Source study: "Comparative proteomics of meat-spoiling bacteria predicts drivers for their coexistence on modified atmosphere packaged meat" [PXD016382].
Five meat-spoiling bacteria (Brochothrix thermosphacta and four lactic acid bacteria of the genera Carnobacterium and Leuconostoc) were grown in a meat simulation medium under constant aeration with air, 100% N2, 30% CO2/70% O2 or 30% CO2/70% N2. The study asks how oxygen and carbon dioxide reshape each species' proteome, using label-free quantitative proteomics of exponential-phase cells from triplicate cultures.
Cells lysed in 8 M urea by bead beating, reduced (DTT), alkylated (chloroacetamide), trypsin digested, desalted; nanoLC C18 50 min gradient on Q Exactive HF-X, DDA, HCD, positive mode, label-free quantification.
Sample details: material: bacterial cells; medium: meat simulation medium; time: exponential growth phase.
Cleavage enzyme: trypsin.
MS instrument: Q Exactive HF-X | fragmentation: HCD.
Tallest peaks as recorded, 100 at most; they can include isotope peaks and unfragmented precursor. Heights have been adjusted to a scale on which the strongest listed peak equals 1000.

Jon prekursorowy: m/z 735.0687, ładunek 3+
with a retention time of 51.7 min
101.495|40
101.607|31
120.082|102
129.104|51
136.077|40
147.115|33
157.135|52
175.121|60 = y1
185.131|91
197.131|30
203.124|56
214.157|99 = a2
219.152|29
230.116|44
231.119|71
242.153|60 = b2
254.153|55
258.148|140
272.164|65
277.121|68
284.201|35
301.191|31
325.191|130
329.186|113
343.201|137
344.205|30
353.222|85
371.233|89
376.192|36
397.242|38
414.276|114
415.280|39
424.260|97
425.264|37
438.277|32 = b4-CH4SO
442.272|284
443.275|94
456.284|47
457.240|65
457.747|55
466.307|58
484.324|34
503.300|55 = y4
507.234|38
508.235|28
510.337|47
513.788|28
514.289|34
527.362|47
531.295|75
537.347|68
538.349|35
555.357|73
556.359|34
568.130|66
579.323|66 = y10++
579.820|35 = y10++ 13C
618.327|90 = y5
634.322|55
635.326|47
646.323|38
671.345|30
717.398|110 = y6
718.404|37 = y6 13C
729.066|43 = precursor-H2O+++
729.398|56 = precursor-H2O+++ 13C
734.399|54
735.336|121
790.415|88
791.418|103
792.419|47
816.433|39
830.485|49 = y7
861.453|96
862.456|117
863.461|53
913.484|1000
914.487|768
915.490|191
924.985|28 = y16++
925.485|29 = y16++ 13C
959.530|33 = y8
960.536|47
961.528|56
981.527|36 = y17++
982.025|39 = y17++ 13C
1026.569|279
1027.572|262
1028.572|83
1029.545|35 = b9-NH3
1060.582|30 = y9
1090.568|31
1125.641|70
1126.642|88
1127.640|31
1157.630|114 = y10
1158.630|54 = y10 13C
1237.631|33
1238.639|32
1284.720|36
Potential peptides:
#1 QIIM[Oxidation]TSDKLPTEIVDLQSR (confidence 99%)
PTMs: oxidation on M4 | Calculated mass: 2202.1566 Da | Precursor mass error: +12.6 ppm | Cleavages seen: 10 of 18 | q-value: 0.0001 | Neutral mass: 2202.184 Da
Probably mixed in: LASAVLPAVDNLER, charge 2, m/z 734.42; its peaks: b2 at 185.131, b3 at 272.164, b4 at 343.201, b5 at 442.272, y4 at 531.295, b6 at 555.357, y5 at 646.323, y7 at 816.433, y8 at 913.484, y9 at 1026.569, y10 at 1125.641